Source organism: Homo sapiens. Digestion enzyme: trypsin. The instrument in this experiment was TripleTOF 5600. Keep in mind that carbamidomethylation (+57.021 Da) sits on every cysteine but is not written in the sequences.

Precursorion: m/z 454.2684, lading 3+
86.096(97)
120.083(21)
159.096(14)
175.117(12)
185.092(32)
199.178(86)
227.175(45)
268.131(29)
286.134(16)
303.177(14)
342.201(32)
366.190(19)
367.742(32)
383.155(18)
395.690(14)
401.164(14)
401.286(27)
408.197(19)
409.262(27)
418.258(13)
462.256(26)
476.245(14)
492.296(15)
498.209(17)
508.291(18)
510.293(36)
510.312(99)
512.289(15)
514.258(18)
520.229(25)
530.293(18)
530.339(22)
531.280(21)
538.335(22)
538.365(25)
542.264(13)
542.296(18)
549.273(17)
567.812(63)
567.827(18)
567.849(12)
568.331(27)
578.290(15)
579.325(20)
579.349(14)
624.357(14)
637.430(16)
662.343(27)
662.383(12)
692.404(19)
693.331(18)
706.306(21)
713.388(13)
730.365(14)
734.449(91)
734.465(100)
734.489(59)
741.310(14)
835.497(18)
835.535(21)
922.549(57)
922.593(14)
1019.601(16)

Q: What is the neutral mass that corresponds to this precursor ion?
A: By the relation M = (m/z − 1.00728) × 3, M is 1359.783 Da.

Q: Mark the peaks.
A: L/I immonium at 86.10, y1 at 175.12, internal PS at 185.09, a2 at 199.18, b2 at 227.18, b3 at 342.20, y6^2+ at 367.74, internal DPST at 401.16, y3 at 401.29, y7-H2O^2+ at 409.26, y7^2+ at 418.26, y9^2+ at 510.31, y4 at 538.34, y10^2+ at 567.81, y11^2+ at 624.36, y6 at 734.47, y8 at 922.55, y9 at 1019.60

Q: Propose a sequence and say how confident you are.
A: LLDPSTPVHILR, very strong

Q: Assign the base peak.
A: The ion at m/z 734.465 is y6, corresponding to the last 6 residues (PVHILR), charge 1+.